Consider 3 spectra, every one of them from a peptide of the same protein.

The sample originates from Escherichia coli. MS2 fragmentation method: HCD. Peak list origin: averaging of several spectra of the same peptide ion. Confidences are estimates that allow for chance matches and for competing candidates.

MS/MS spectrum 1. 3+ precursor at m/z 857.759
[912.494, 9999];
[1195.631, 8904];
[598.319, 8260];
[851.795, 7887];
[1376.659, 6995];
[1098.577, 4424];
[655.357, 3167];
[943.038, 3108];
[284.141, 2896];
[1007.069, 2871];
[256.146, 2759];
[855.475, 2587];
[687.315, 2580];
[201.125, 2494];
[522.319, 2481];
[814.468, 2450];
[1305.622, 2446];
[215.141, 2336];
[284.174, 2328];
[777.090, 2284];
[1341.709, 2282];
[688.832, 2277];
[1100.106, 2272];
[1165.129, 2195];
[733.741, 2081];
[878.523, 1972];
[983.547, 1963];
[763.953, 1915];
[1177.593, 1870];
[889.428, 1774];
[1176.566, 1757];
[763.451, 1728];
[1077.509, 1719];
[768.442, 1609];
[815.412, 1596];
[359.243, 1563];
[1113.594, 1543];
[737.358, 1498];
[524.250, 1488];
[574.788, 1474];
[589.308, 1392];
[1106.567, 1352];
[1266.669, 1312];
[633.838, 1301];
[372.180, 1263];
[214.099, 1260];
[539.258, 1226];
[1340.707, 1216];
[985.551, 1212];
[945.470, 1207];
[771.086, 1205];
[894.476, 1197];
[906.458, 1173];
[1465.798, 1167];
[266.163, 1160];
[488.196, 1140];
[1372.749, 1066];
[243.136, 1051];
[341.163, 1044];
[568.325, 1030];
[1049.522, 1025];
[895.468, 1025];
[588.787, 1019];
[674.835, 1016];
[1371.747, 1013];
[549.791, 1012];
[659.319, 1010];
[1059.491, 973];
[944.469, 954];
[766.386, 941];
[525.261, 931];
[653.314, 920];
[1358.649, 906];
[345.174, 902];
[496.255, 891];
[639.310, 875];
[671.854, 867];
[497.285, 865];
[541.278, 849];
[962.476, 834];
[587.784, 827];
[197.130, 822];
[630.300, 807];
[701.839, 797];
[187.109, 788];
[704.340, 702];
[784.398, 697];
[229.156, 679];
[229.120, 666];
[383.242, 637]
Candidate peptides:
1. SLADHYKFDVEAPWGSLSANVHK (confidence 99%)
Matched peaks:
201.125	b2
229.120	internal-VE
256.146	internal-PW-CO
266.163	y2-H2O
284.141	internal-PW
284.174	y2
341.163	internal-PWG
345.174	internal-GSLS
383.242	y3
496.255	a5
497.285	y4
524.250	b5
525.261	b5 isotope
539.258	b9^2+
541.278	y10-NH3^2+
549.791	y10^2+
568.325	y5
588.787	b10^2+
589.308	y11-H2O^2+
598.319	y11^2+
633.838	y12^2+
653.314	b11^2+
655.357	y6
659.319	a6
687.315	b6
688.832	b12^2+
737.358	b13^2+
768.442	y7
815.412	b7
855.475	y8
895.468	y9-NH3
912.494	y9
944.469	b8-H2O
962.476	b8
1049.522	a9
1059.491	b9-H2O
1077.509	b9
1098.577	y10
1176.566	b10
1195.631	y11
1266.669	y12
1305.622	b11
1358.649	b12-H2O
1376.659	b12

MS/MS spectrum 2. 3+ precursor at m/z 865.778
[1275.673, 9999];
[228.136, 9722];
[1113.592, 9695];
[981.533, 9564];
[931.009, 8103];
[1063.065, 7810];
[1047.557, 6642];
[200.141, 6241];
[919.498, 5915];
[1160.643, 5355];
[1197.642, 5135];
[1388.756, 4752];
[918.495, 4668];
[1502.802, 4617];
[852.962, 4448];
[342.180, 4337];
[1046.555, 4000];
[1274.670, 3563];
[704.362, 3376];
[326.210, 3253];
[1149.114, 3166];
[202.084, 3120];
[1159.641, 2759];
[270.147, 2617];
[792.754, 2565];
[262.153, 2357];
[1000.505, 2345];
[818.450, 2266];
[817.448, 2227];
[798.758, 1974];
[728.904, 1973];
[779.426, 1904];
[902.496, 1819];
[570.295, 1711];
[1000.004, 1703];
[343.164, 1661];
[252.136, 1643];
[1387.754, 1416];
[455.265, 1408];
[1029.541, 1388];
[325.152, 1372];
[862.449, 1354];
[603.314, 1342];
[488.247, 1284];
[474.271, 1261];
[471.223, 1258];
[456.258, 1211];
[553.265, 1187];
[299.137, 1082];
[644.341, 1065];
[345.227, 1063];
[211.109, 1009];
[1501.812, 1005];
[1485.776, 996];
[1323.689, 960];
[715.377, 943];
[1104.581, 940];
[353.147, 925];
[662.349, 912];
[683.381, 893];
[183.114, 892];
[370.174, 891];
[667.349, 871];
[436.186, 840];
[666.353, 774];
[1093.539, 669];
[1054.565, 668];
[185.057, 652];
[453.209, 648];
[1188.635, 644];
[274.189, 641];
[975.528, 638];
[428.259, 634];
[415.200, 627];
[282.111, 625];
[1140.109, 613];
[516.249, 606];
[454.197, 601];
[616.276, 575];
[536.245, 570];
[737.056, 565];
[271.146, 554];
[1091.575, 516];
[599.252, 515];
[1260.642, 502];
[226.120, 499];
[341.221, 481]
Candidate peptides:
1. SNPATYTGVFTPVRELFAGVPESR (confidence 99%)
Matched peaks:
185.057	b2-NH3
202.084	b2
228.136	internal-AGV
252.136	internal-PAT-H2O
262.153	y2
270.147	internal-PAT
271.146	internal-PAT isotope
282.111	b3-NH3
299.137	b3
342.180	a4
353.147	b4-NH3
370.174	b4
453.209	b5-H2O
454.197	b5-NH3
471.223	b5
488.247	y4
570.295	y5-NH3
616.276	b6-H2O
644.341	y6
715.377	y7
728.904	y13^2+
779.426	y14^2+
798.758	y22^3+
852.962	y15^2+
862.449	y8
902.496	y16^2+
931.009	y17^2+
975.528	y9
981.533	y18^2+
1063.065	y19^2+
1104.581	y10
1113.592	y20^2+
1140.109	y21-H2O^2+
1149.114	y21^2+
1188.635	y22-H2O^2+
1197.642	y22^2+

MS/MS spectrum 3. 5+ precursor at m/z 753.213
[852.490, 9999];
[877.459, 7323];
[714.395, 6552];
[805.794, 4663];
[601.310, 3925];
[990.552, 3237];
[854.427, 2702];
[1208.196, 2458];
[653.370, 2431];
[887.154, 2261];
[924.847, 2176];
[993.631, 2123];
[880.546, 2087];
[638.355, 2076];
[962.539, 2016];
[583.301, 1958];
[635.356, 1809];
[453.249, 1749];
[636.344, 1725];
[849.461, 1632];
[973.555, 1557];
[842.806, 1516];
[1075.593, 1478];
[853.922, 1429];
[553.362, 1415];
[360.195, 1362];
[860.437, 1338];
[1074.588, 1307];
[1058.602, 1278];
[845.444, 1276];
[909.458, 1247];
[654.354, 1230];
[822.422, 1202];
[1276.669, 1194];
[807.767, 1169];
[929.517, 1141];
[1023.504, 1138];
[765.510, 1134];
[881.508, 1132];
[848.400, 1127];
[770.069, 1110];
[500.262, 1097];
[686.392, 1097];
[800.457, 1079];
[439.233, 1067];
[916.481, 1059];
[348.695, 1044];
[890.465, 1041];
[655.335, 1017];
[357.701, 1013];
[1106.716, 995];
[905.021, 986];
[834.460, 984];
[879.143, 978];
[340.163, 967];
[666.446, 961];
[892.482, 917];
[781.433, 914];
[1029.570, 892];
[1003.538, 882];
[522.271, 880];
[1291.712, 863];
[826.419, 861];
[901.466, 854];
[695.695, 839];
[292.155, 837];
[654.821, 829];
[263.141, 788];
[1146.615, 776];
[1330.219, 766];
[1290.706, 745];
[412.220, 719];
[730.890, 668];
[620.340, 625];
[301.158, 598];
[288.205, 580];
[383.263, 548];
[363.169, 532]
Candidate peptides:
1. RGTGQTLYILDEPTTGLHFADIQQLLDVLHKLR (confidence 99%)
Matched peaks:
288.205	y2
292.155	b6-H2O^2+
301.158	b6^2+
348.695	b7-H2O^2+
357.701	b7^2+
383.263	y6^2+
439.233	b8^2+
500.262	b5
553.362	y4
583.301	b6-H2O
601.310	b6
666.446	y5
686.392	a7
714.395	b7
765.510	y6
805.794	y21^3+
849.461	a8
860.437	b8-NH3
877.459	b8
880.546	y7
887.154	y23^3+
905.021	y15^2+
924.847	y24^3+
962.539	y25^3+
973.555	y16^2+
990.552	b9
993.631	y8
1058.602	y18^2+
1106.716	y9
1208.196	y21^2+
1330.219	y23^2+

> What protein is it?
UvrABC system protein A (uvrA, P0A698).

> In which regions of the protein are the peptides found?
SLADHYKFDVEAPWGSLSANVHK (323-345), SNPATYTGVFTPVRELFAGVPESR (699-722), RGTGQTLYILDEPTTGLHFADIQQLLDVLHKLR (847-879).

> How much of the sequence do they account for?
The peptides cover 80 of the 940 residues, i.e. 9%.